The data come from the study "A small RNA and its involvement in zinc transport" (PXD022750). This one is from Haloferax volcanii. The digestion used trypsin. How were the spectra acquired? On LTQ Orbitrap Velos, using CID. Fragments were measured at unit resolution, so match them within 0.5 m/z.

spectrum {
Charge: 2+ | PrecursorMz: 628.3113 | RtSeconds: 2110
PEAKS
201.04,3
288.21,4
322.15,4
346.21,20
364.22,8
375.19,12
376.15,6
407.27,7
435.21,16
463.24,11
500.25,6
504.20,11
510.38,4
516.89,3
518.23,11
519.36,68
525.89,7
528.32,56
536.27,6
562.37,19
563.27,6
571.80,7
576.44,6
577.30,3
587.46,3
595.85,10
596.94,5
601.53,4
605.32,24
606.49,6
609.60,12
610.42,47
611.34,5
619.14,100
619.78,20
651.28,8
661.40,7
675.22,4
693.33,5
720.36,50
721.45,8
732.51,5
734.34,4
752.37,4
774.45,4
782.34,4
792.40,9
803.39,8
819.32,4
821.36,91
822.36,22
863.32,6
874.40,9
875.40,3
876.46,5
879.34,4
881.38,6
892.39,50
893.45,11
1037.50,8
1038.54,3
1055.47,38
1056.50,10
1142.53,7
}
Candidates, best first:
* LSYATDTESLR - 99%
Theoretical neutral mass: 1254.6092 Da
Error: -0.9 ppm
Matched intensity: 74%
Bonds covered: 9 of 10
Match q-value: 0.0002
Neutral mass: 1254.608 Da
Assignments: 288.21 is y2; 375.19 is y3; 504.20 is y4; 605.32 is y5; 720.36 is y6; 821.36 is y7; 892.39 is y8; 1055.47 is y9; 528.32 is y9++; 1142.53 is y10; 571.80 is y10++; 201.04 is b2; 364.22 is b3; 435.21 is b4; 536.27 is b5; 651.28 is b6; 752.37 is b7; 881.38 is b8; 803.39 is y7-H2O; 874.40 is y8-H2O; 1037.50 is y9-H2O; 519.36 is y9-H2O++; 346.21 is b3-H2O; 518.23 is b5-H2O; 734.34 is b7-H2O; 863.32 is b8-H2O; 407.27 is a4; 619.14 is parent-H2O++; 606.49 is y5 isotope; 721.45 is y6 isotope; 822.36 is y7 isotope; 893.45 is y8 isotope; 1056.50 is y9 isotope